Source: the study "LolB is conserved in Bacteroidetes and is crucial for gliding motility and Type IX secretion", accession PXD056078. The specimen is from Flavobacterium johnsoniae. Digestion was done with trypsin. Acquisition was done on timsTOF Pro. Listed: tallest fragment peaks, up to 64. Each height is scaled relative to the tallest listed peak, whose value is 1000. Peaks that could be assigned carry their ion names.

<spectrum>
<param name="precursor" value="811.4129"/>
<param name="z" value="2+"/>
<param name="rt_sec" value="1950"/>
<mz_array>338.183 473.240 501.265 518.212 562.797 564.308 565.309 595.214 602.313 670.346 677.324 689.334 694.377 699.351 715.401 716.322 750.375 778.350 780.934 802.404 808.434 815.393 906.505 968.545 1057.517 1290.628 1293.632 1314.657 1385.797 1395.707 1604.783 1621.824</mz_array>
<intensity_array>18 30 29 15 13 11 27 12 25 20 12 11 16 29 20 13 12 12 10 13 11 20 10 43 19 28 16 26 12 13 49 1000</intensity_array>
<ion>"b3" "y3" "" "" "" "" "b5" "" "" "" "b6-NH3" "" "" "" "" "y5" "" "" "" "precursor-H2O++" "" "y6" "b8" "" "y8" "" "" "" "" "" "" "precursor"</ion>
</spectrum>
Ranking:
- HVTNIELVQDYYK (0.90)
Modified residues: none
Chemical formula: C74H112N18O23
Calculated mass: 1620.8148 Da
Explained intensity: 73%
Cleavages seen: 5 of 12
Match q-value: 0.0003
From protein: KDO2-lipid IV(A) lauroyltransferase (SAMN05444388_11431, A0A1M5UKN0)
Residues: 96-108
Taxon: Flavobacterium johnsoniae
Neutral mass: 1620.811 Da
Peptide ends: one end was not made by the enzyme
Order taken from the database: H1-T3, N4-I5, E6-L7, Q9-D10, Y11-K13